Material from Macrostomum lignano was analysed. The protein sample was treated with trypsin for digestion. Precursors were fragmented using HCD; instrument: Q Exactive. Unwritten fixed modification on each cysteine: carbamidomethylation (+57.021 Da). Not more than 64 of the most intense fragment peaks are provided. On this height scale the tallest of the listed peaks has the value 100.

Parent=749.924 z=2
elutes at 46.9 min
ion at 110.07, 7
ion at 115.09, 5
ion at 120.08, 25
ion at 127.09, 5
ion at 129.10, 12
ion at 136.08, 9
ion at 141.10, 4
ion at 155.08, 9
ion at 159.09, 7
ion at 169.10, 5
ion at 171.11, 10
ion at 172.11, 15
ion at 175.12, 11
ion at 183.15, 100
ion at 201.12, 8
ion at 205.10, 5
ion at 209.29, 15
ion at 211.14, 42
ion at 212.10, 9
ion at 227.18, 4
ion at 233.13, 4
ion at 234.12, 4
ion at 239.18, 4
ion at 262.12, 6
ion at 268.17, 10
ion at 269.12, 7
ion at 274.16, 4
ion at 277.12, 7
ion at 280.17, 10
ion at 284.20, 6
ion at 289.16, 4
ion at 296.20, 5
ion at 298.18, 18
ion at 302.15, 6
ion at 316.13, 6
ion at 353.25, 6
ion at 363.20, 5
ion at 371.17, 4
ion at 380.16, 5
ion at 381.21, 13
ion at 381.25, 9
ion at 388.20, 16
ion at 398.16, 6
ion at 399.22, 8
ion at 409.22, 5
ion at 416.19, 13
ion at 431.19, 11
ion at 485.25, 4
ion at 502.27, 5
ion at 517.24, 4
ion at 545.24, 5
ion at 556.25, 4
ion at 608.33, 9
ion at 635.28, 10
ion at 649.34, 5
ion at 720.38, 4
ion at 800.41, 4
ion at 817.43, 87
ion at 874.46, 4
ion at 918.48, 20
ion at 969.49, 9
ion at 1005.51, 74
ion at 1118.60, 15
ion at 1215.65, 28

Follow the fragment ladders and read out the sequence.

Precursor: m/z 749.924; charge: 2+; neutral mass: 1497.833 Da.

y ladder, starting at 19.018 for water plus a proton, read from the C-terminus:
y1 175.12: +156.10 = R
y2 289.16: +114.04 = N
y4 502.27: +213.11 = maybe G + R, or N + V; order not shown
y5 649.34: +147.07 = F
y6 720.38: +71.04 = A
y7 817.43: +97.05 = P
y8 918.48: +101.05 = T
y9 1005.51: +87.03 = S
y10 1118.60: +113.09 = L/I
y11 1215.65: +97.05 = P
What remains between the final y ion and the whole peptide (MH+)? 283.19 = an unassigned stretch

b series, read from the N-terminus, starting from a proton (1.007):
b2 171.11: +170.10 = maybe A + V, or G + L/I; order not shown
b3 284.20: +113.09 = L/I
b4 381.25: +97.05 = P

These steps get as far as (170.10 Da)LPLSTPAF(213.11 Da)NR, leaving the gaps open. L is written for L/I.

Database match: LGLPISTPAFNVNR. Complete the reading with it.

Gap 170.10 -> LG (170.106)
Gap 213.11 -> NV (213.111)
Peptide mass: 1497.830 Da (calculated).

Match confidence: 99%
Annotation: 120.08 (imm(F)) | 141.10 (int PA-CO) | 169.10 (int PA) | 171.11 (b2+) | 175.12 (y1+) | 183.15 (int LP-CO) | 201.12 (int IS) | 211.14 (int LP) | 234.12 (int FN-CO) | 262.12 (int FN) | 268.17 (int GLP) | 280.17 (int PIS-H2O) | 284.20 (b3+) | 289.16 (y2+) | 298.18 (int PIS) | 353.25 (a4+) | 381.25 (b4+) | 399.22 (int PIST) | 409.22 (y7++) | 485.25 (y4-NH3+) | 502.27 (y4+) | 608.33 (y11++) | 649.34 (y5+) | 720.38 (y6+) | 800.41 (y7-NH3+) | 817.43 (y7+) | 918.48 (y8+) | 1005.51 (y9+) | 1118.60 (y10+) | 1215.65 (y11+)